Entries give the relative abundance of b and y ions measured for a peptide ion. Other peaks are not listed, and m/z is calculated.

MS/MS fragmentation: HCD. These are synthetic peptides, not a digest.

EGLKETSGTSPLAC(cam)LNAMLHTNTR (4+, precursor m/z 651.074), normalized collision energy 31
{175.119, 111} [y1], {187.071, 77} [b2], {276.167, 42} [y2], {300.155, 70} [b3], {390.210, 62} [y3], {436.724, 63} [y7(2+)], {444.217, 55} [y11(3+)], {452.225, 41} [b9(2+)], {491.257, 271} [y4], {529.264, 160} [y9(2+)],
{537.941, 937} [y14(3+)], {544.267, 57} [b11(2+)], {566.952, 80} [y15(3+)], {585.806, 256} [y10(2+)], {600.809, 47} [b12(2+)], {628.316, 462} [y5], {636.328, 54} [b13(2+)], {658.341, 63} [b6], {665.821, 596} [y11(2+)], {701.340, 999} [y12(2+)],
{741.400, 303} [y6], {745.373, 72} [b7], {757.882, 448} [y13(2+)], {802.394, 190} [b8], {806.408, 895} [y14(2+)], {849.924, 85} [y15(2+)], {872.441, 256} [y7], {903.442, 155} [b9], {943.478, 201} [y8], {972.475, 240} [y18(2+)],
{990.474, 191} [b10], {1057.521, 203} [y9], {1170.605, 102} [y10]

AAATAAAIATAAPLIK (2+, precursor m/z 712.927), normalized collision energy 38
{143.081, 362} [b2], {147.113, 263} [y1], {214.119, 353} [b3], {260.197, 270} [y2], {315.166, 425} [b4], {373.281, 50} [y3], {386.203, 319} [b5], {457.241, 222} [b6], {470.334, 999} [y4], {528.278, 139} [b7],
{541.371, 230} [y5], {612.408, 101} [y6], {712.399, 136} [b9], {713.456, 216} [y7], {784.493, 310} [y8], {897.577, 140} [y9], {968.614, 124} [y10], {1039.651, 114} [y11], {1110.688, 65} [y12]

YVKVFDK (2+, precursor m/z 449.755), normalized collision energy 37
{147.113, 526} [y1], {262.140, 645} [y2], {263.139, 116} [b2], {318.689, 52} [y5(2+)], {319.189, 3} [b5(2+)], {368.224, 21} [y6(2+)], {391.234, 11} [b3], {409.208, 999} [y3], {508.277, 575} [y4], {636.372, 458} [y5],
{637.371, 91} [b5], {735.440, 137} [y6], {752.398, 4} [b6]

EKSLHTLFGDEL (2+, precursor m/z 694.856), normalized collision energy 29
{132.102, 596} [y1], {258.145, 139} [b2], {261.145, 324} [y2], {345.177, 119} [b3], {376.171, 84} [y3], {405.229, 62} [b7(2+)], {433.193, 212} [y4], {458.261, 202} [b4], {478.764, 79} [b8(2+)], {522.772, 50} [y9(2+)],
{564.788, 999} [b10(2+)], {580.261, 436} [y5], {595.320, 504} [b5], {629.309, 958} [b11(2+)], {630.335, 82} [y11(2+)], {693.345, 148} [y6], {696.367, 214} [b6], {794.393, 102} [y7], {809.452, 413} [b7], {931.452, 259} [y8],
{956.520, 487} [b8], {1013.541, 173} [b9], {1044.536, 40} [y9], {1128.568, 756} [b10], {1131.568, 261} [y10], {1257.611, 355} [b11]

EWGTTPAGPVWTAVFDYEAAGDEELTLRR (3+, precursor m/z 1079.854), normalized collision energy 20
{175.119, 43} [y1], {316.129, 29} [b2], {373.151, 21} [b3], {474.198, 24} [b4], {575.246, 92} [b5], {743.336, 16} [b7], {800.357, 31} [b8], {942.460, 16} [y16(2+)], {977.979, 14} [y17(2+)], {1028.503, 37} [y18(2+)],
{1121.542, 48} [y19(2+)], {1219.603, 118} [y21(2+)], {1248.114, 176} [y22(2+)], {1283.632, 47} [y23(2+)], {1332.159, 999} [y24(2+)], {1382.682, 144} [y25(2+)], {1433.206, 30} [y26(2+)], {1461.717, 95} [y27(2+)]

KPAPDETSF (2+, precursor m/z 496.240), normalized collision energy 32
{166.086, 999} [y1], {226.155, 100} [b2], {253.118, 508} [y2], {297.192, 152} [b3], {319.661, 13} [b6(2+)], {354.166, 15} [y3], {370.185, 19} [b7(2+)], {394.245, 10} [b4], {413.701, 14} [b8(2+)], {509.272, 126} [b5],
{638.314, 269} [b6], {739.362, 526} [b7], {766.325, 19} [y7], {826.394, 536} [b8]

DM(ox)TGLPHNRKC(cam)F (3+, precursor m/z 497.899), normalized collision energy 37
{166.086, 71} [y1], {263.070, 120} [b2], {326.117, 81} [y2], {362.682, 17} [y5(2+)], {364.117, 8} [b3], {431.211, 282} [y6(2+)], {454.212, 28} [y3], {479.737, 999} [y7(2+)], {536.279, 48} [y8(2+)], {564.790, 170} [y9(2+)],
{610.313, 38} [y4], {615.314, 107} [y10(2+)], {724.356, 216} [y5], {861.415, 116} [y6], {958.468, 218} [y7]

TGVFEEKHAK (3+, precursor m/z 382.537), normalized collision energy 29
{147.113, 230} [y1], {159.076, 313} [b2], {218.150, 217} [y2], {258.145, 50} [b3], {355.209, 520} [y3], {371.198, 39} [y6(2+)], {444.732, 999} [y7(2+)], {483.304, 210} [y4], {494.267, 110} [y8(2+)], {522.777, 358} [y9(2+)],
{612.346, 528} [y5], {741.389, 520} [y6], {888.457, 651} [y7]

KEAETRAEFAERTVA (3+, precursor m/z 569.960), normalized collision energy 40
{189.123, 37} [y2], {258.145, 29} [b2], {329.182, 7} [b3], {446.272, 106} [y4], {458.225, 57} [b4], {458.230, 57} [b8(2+)], {531.764, 16} [b9(2+)], {575.304, 77} [y10(2+)], {575.315, 77} [y5], {625.828, 465} [y11(2+)],
{631.804, 46} [b11(2+)], {646.352, 119} [y6], {690.349, 212} [y12(2+)], {709.855, 10} [b12(2+)], {725.868, 775} [y13(2+)], {760.379, 24} [b13(2+)], {786.410, 12} [b7], {790.389, 999} [y14(2+)], {793.420, 157} [y7], {922.463, 80} [y8],
{993.500, 146} [y9], {1133.559, 12} [b10]